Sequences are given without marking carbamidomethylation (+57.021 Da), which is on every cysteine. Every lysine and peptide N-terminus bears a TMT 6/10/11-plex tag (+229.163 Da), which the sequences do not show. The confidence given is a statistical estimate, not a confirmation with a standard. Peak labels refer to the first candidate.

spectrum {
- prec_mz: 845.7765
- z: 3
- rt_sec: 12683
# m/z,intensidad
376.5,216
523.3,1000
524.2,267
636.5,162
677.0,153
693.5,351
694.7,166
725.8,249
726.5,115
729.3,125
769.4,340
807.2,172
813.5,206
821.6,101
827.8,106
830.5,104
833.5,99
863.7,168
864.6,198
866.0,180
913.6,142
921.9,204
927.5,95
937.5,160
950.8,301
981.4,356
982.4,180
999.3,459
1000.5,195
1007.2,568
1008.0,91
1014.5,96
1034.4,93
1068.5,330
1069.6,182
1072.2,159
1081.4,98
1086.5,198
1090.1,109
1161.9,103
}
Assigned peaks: 376.5 y(1) +K | 523.3 y(2) +F | 636.5 y(3) +I | 693.5 y(4) +G | 863.7 y(6) +GL | 677.0 y(11)^2+ | 725.8 y(12)^2+ +P | 769.4 y(13)^2+ +S | 999.3 b(7) | 1086.5 b(8) +S | 921.9 b(16)^2+ | 950.8 b(17)^2+ +G | 1007.2 b(18)^2+ +I | 981.4 b(7)-18 | 1068.5 b(8)-18 | 813.5 p-98^3+ | 524.2 y(2) isotope | 694.7 y(4) isotope | 982.4 b(7)-18 isotope | 1000.5 b(7) isotope | 1069.6 b(8)-18 isotope
Peptide call: SSS[Phospho]VESLSPGGDLFGLGIFK
Posterior probability: 0.30
Alternatives: SS[Phospho]SVESLSPGGDLFGLGIFK, probability 0.30; SSSVES[Phospho]LSPGGDLFGLGIFK, probability 0.15; S[Phospho]SSVESLSPGGDLFGLGIFK, probability 0.05; other, probability 0.20
The peaks do not settle the modification site.
Protein's organism: Mus musculus

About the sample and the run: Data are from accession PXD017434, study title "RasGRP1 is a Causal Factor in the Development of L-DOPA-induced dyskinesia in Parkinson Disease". In terms of species, the sample is from Mus musculus. Sample details: material: striatum; treatment: L-DOPA; extract: phosphopeptide enrichment (Fe-NTA). Enzymatic digestion was performed using trypsin. The mass spectrometer used was Orbitrap Fusion, with CID as the fragmentation method. Fragment masses are of low resolution, good to about 0.5 m/z.